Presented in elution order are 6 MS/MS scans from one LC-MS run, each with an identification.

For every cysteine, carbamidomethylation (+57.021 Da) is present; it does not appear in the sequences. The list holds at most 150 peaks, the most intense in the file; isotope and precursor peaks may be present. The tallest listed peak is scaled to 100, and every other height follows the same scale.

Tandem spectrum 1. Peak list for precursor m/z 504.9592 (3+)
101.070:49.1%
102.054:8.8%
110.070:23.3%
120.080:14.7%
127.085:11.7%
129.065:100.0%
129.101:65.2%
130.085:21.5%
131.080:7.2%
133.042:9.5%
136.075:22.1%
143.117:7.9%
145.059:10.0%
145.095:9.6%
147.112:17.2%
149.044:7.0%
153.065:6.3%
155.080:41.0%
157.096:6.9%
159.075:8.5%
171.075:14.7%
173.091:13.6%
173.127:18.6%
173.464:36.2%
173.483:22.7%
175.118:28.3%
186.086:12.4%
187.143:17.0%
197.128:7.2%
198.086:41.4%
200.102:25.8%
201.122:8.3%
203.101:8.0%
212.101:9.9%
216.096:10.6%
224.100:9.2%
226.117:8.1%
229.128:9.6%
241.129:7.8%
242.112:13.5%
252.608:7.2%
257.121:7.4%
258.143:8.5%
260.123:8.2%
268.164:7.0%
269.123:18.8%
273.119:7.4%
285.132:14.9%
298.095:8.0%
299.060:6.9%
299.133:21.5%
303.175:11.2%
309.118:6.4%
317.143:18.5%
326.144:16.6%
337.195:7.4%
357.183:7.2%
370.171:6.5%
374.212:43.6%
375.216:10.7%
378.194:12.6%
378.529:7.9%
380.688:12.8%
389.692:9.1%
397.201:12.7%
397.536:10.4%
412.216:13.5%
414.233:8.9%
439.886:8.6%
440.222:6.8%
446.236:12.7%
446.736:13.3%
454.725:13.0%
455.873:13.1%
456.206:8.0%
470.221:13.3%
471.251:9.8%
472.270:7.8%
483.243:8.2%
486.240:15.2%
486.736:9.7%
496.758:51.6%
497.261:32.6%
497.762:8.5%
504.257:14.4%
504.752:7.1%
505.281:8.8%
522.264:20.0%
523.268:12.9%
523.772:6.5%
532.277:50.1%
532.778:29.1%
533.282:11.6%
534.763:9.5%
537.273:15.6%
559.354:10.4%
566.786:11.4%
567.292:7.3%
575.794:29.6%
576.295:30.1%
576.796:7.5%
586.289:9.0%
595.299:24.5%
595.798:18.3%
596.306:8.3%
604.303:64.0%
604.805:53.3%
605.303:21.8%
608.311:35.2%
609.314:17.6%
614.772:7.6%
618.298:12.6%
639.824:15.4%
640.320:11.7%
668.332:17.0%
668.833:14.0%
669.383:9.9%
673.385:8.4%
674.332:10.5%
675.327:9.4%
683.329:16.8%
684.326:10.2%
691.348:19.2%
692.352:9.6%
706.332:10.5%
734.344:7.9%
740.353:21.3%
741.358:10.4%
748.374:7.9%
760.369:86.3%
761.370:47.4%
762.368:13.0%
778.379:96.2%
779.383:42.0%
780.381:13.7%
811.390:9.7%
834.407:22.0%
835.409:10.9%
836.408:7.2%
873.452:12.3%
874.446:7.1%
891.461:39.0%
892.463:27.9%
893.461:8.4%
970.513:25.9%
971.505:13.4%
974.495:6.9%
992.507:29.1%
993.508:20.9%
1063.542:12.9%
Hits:
1. TTVLKPEAPSVDKK (strong, 90%)
Mass error: -0.1 ppm
Explained intensity: 6%
Observed mass: 1511.856 Da
Assignments:
| m/z | ion |
|---|---|
| 147.112 | y1 |
| 673.385 | y6 |
| 337.195 | y6²⁺ |
| 970.513 | y9 |
| 203.101 | b2 |
| 129.101 | y1-H2O |
| 130.085 | y1-NH3 |
| 472.270 | y4-NH3 |
| 102.054 | imm. E |

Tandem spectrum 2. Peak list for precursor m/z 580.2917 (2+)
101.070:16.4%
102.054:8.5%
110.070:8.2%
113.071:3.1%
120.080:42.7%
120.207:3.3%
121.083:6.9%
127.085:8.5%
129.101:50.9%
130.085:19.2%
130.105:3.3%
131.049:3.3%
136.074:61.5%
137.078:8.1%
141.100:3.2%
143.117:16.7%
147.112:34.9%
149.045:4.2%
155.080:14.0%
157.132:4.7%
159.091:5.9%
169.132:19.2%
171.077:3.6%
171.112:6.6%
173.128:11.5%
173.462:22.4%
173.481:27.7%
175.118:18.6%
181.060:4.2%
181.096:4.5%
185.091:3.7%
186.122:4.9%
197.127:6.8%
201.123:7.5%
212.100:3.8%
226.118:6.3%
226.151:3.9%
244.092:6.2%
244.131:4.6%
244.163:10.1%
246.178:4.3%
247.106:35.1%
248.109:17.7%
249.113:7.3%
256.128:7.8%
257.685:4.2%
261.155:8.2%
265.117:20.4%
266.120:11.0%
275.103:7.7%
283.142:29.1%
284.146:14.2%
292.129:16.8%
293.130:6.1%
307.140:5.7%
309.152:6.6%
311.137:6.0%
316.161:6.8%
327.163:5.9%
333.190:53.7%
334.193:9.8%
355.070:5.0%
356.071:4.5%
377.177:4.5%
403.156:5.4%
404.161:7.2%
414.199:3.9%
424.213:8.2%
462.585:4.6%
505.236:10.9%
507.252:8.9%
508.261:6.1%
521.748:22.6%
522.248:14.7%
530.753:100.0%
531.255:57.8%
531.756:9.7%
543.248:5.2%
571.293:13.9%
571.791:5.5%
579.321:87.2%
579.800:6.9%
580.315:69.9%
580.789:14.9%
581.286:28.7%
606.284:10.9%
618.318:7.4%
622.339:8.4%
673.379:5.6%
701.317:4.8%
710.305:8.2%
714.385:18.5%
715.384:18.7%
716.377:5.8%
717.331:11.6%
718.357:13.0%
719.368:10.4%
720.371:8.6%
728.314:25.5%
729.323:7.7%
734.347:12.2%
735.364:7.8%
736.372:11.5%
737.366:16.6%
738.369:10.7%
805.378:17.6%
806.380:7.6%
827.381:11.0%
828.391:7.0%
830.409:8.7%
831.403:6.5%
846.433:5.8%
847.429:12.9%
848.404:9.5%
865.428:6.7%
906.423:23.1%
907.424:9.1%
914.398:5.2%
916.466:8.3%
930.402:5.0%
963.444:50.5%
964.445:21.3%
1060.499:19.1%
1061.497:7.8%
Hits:
1. VPGTAQTGDWK (very strong, 99%)
Mass error: +1.6 ppm
Explained intensity: 37%
Observed mass: 1158.569 Da
Assignments:
| m/z | ion |
|---|---|
| 147.112 | y1 |
| 333.190 | y2 |
| 505.236 | y4 |
| 606.284 | y5 |
| 734.347 | y6 |
| 805.378 | y7 |
| 906.423 | y8 |
| 963.444 | y9 |
| 1060.499 | y10 |
| 530.753 | y10²⁺ |
| 197.127 | b2 |
| 827.381 | b9 |
| 129.101 | y1-H2O |
| 130.085 | y1-NH3 |
| 316.161 | y2-NH3 |
| 521.748 | y10-H2O²⁺ |
| 169.132 | a2 |
| 226.151 | a3 |
| 256.128 | internal PGT |
| 327.163 | internal PGTA |
| 101.070 | imm. Q |
| 159.091 | imm. W |
| 130.105 | y1-H2O isotope |
| 334.193 | y2 isotope |
| 522.248 | y10-H2O²⁺ isotope |
| 531.255 | y10²⁺ isotope |
| 531.756 | y10²⁺ 2nd isotope |
| 806.380 | y7 isotope |
| 828.391 | b9 isotope |
| 907.424 | y8 isotope |
| 964.445 | y9 isotope |
| 1061.497 | y10 isotope |

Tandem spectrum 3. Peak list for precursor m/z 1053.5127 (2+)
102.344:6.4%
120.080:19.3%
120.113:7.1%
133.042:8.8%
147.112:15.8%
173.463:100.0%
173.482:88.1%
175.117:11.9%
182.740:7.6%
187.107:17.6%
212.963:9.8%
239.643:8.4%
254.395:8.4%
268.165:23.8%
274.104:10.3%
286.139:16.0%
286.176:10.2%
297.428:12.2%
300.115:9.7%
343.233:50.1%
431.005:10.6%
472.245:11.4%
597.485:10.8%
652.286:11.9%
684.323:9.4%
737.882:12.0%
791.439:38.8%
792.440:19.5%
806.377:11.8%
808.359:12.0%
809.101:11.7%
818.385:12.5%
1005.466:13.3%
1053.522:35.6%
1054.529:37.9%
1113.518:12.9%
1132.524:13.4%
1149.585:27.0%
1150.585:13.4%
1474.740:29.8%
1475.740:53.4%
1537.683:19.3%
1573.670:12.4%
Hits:
1. VSVADCPDLTQEPFGFPVK (strong, 90%)
Mass error: -1.5 ppm
Explained intensity: 37%
Observed mass: 2105.011 Da
Assignments:
| m/z | ion |
|---|---|
| 147.112 | y1 |
| 343.233 | y3 |
| 791.439 | y7 |
| 1149.585 | y10 |
| 1474.740 | y13 |
| 737.882 | y13²⁺ |
| 187.107 | b2 |
| 286.176 | b3 |
| 472.245 | b5 |
| 268.165 | b3-H2O |
| 286.139 | internal VAD |
| 684.323 | internal PDLTQE |
| 120.080 | imm. F |
| 133.042 | imm. C(cam) |
| 792.440 | y7 isotope |
| 1150.585 | y10 isotope |

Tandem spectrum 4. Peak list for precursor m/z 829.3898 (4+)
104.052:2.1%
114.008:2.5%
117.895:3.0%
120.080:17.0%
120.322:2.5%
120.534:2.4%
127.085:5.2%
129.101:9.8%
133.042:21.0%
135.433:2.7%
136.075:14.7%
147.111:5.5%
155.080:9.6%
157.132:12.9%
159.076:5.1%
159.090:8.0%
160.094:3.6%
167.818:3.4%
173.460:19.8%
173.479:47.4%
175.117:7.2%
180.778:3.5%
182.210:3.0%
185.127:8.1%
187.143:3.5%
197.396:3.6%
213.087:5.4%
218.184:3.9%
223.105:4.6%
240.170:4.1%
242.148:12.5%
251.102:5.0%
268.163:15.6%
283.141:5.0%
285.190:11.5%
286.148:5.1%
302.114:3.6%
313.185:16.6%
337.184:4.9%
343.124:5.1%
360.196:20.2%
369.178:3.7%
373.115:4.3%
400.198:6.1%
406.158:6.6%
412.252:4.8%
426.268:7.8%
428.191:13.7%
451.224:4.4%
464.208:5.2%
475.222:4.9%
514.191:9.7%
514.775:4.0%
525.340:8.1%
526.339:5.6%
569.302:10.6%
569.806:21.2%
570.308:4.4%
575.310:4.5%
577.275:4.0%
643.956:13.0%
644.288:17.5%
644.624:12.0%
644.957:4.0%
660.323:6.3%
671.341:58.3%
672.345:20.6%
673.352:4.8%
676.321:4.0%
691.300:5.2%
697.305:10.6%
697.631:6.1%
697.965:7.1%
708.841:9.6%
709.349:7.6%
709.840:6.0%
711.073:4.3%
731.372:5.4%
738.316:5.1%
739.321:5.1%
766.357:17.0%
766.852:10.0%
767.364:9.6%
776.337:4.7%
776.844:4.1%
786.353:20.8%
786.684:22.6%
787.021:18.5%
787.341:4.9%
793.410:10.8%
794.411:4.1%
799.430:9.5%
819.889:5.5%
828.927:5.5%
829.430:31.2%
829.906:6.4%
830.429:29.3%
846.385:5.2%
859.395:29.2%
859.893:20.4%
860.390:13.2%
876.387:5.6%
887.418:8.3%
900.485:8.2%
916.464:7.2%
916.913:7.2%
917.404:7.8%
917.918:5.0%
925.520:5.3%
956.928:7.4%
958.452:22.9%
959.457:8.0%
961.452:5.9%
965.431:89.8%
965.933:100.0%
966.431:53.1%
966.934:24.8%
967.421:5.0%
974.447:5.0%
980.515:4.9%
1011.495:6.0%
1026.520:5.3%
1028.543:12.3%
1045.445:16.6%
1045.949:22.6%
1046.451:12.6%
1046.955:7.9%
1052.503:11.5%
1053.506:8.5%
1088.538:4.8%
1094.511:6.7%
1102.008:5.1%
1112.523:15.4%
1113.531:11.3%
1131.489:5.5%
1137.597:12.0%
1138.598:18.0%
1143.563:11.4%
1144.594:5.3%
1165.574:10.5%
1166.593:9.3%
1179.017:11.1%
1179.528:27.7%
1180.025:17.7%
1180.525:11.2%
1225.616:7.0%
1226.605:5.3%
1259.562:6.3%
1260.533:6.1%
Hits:
1. ALGALVDSCAPGLCPDWDSWDQTKPVDNAR (very strong, 99%)
Mass error: +5.1 ppm
Explained intensity: 63%
Observed mass: 3313.530 Da
Assignments:
| m/z | ion |
|---|---|
| 175.117 | y1 |
| 360.196 | y3 |
| 475.222 | y4 |
| 671.341 | y6 |
| 799.430 | y7 |
| 900.485 | y8 |
| 1028.543 | y9 |
| 514.775 | y9²⁺ |
| 1143.563 | y10 |
| 708.841 | y12²⁺ |
| 766.357 | y13²⁺ |
| 859.395 | y14²⁺ |
| 916.913 | y15²⁺ |
| 965.431 | y16²⁺ |
| 643.956 | y16³⁺ |
| 1045.445 | y17²⁺ |
| 697.305 | y17³⁺ |
| 1179.017 | y20²⁺ |
| 786.353 | y20³⁺ |
| 185.127 | b2 |
| 242.148 | b3 |
| 313.185 | b4 |
| 426.268 | b5 |
| 525.340 | b6 |
| 887.418 | b9 |
| 958.452 | b10 |
| 1112.523 | b12 |
| 1225.616 | b13 |
| 956.928 | y16-NH3²⁺ |
| 1094.511 | b12-H2O |
| 157.132 | a2 |
| 285.190 | a4 |
| 127.085 | internal PG-CO |
| 155.080 | internal PG |
| 213.087 | internal PD |
| 268.163 | internal PGL |
| 302.114 | internal DW |
| 373.115 | internal CPD |
| 428.191 | internal PGLC |
| 514.191 | internal PDWD |
| 133.042 | imm. C(cam) |
| 159.090 | imm. W |
| 526.339 | b6 isotope |
| 644.288 | y16³⁺ isotope |
| 644.624 | y16³⁺ 2nd isotope |
| 644.957 | y16³⁺ 3rd isotope |
| 672.345 | y6 isotope |
| 673.352 | y6 2nd isotope |
| 709.349 | y12²⁺ isotope |
| 766.852 | y13²⁺ isotope |
| 786.684 | y20³⁺ isotope |
| 787.021 | y20³⁺ 2nd isotope |
| 859.893 | y14²⁺ isotope |
| 860.390 | y14²⁺ 2nd isotope |
| 959.457 | b10 isotope |
| 965.933 | y16²⁺ isotope |
| 966.431 | y16²⁺ 2nd isotope |
| 966.934 | y16²⁺ 3rd isotope |
| 1045.949 | y17²⁺ isotope |
| 1046.451 | y17²⁺ 2nd isotope |
| 1046.955 | y17²⁺ 3rd isotope |
| 1113.531 | b12 isotope |
| 1179.528 | y20²⁺ isotope |
| 1180.025 | y20²⁺ 2nd isotope |
| 1180.525 | y20²⁺ 3rd isotope |

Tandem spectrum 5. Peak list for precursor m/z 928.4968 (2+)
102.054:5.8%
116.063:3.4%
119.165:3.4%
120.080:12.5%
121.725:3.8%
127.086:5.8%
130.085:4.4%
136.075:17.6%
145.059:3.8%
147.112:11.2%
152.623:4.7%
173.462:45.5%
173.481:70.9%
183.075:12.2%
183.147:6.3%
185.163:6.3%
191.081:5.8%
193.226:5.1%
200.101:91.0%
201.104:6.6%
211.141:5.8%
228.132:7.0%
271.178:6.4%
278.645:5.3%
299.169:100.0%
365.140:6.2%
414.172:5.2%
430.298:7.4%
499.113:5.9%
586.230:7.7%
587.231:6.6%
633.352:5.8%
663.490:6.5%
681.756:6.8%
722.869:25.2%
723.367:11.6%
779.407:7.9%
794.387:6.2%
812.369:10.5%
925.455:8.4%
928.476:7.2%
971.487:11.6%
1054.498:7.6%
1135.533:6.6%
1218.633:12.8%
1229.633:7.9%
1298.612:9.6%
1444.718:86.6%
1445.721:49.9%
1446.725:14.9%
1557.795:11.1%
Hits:
1. AQVLPENTQELIEMIK (strong, 90%)
Mass error: +1.6 ppm
Explained intensity: 60%
Protein: protein-tyrosine-phosphatase (H4Q32_000307, A0ABQ8LJF7)
Location: 1034-1049
Observed mass: 1854.979 Da
Assignments:
| m/z | ion |
|---|---|
| 147.112 | y1 |
| 633.352 | y5 |
| 1218.633 | y10 |
| 1444.718 | y12 |
| 722.869 | y12²⁺ |
| 1557.795 | y13 |
| 779.407 | y13²⁺ |
| 200.101 | b2 |
| 299.169 | b3 |
| 130.085 | y1-NH3 |
| 183.075 | b2-NH3 |
| 271.178 | a3 |
| 183.147 | internal LP-CO |
| 211.141 | internal LP |
| 228.132 | internal QV |
| 102.054 | imm. E |
| 201.104 | b2 isotope |
| 723.367 | y12²⁺ isotope |
| 1445.721 | y12 isotope |
| 1446.725 | y12 2nd isotope |

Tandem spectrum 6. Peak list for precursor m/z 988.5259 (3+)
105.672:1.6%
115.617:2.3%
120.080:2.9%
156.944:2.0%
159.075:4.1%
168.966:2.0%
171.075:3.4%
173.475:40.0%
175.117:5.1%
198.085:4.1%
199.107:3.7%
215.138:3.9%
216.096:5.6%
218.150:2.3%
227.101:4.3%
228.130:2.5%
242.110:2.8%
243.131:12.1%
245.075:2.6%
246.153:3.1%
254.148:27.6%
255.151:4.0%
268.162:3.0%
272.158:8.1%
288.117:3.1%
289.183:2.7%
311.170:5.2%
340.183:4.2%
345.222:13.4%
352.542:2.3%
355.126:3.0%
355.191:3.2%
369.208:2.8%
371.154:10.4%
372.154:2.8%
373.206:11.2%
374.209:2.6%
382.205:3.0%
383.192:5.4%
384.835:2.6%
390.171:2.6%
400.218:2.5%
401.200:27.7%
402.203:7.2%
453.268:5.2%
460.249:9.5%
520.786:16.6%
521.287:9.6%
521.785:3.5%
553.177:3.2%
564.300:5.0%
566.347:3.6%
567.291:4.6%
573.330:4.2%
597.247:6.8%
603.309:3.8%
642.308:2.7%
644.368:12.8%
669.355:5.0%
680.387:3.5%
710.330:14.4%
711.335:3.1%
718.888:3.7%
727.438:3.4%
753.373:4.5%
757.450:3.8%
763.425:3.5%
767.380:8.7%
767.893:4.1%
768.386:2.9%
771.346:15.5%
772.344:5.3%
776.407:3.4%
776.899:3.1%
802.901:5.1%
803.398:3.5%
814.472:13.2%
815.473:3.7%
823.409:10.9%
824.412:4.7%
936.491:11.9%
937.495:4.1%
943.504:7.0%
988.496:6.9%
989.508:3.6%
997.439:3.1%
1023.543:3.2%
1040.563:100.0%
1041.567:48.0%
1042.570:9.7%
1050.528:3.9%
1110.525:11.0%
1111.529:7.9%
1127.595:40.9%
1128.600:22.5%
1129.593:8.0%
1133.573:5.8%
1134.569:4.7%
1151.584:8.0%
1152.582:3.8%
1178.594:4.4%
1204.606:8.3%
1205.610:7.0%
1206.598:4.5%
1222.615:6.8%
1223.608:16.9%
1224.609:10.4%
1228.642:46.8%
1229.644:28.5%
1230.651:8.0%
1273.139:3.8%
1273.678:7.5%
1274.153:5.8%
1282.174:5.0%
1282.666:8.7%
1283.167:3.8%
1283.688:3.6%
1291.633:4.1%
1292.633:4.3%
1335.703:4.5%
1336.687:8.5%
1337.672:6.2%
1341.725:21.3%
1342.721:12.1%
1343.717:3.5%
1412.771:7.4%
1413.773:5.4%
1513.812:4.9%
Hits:
1. ASLEPGSEPEIIINTALTSPEGLAIDVAR (very strong, 99%)
Mass error: +2.0 ppm
Explained intensity: 69%
Observed mass: 2962.556 Da
Assignments:
| m/z | ion |
|---|---|
| 175.117 | y1 |
| 246.153 | y2 |
| 345.222 | y3 |
| 460.249 | y4 |
| 573.330 | y5 |
| 644.368 | y6 |
| 757.450 | y7 |
| 814.472 | y8 |
| 1040.563 | y10 |
| 520.786 | y10²⁺ |
| 1127.595 | y11 |
| 564.300 | y11²⁺ |
| 1228.642 | y12 |
| 1341.725 | y13 |
| 1412.771 | y14 |
| 1513.812 | y15 |
| 1282.174 | y25²⁺ |
| 159.075 | b2 |
| 272.158 | b3 |
| 401.200 | b4 |
| 642.308 | b7 |
| 771.346 | b8 |
| 997.439 | b10 |
| 1110.525 | b11 |
| 1223.608 | b12 |
| 1336.687 | b13 |
| 1023.543 | y10-NH3 |
| 254.148 | b3-H2O |
| 383.192 | b4-H2O |
| 373.206 | a4 |
| 198.085 | internal NT-H2O |
| 199.107 | internal EP-CO |
| 215.138 | internal LT |
| 216.096 | internal NT |
| 227.101 | internal EP |
| 228.130 | internal IN |
| 242.110 | internal PGS |
| 243.131 | internal LE |
| 340.183 | internal LEP |
| 371.154 | internal EPGS |
| 400.218 | internal INTA |
| 453.268 | internal PEII |
| 566.347 | internal PEIII |
| 597.247 | internal PGSEPE |
| 255.151 | b3-H2O isotope |
| 372.154 | internal EPGS isotope |
| 374.209 | a4 isotope |
| 402.203 | b4 isotope |
| 521.287 | y10²⁺ isotope |
| 521.785 | y10²⁺ 2nd isotope |
| 772.344 | b8 isotope |
| 815.473 | y8 isotope |
| 1041.567 | y10 isotope |
| 1042.570 | y10 2nd isotope |
| 1111.529 | b11 isotope |
| 1128.600 | y11 isotope |
| 1224.609 | b12 isotope |
| 1229.644 | y12 isotope |
| 1230.651 | y12 2nd isotope |
| 1282.666 | y25²⁺ isotope |
| 1283.167 | y25²⁺ 2nd isotope |
| 1342.721 | y13 isotope |
| 1343.717 | y13 2nd isotope |
| 1413.773 | y14 isotope |

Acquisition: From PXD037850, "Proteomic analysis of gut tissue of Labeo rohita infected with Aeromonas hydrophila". Species of origin: Labeo rohita. Conditions of this sample: material: intestine tissue; treatment: vehicle (PBS injection); time: 48 hours post infection. Enzyme: trypsin. Fragmentation was carried out by HCD, with Orbitrap Fusion as the instrument.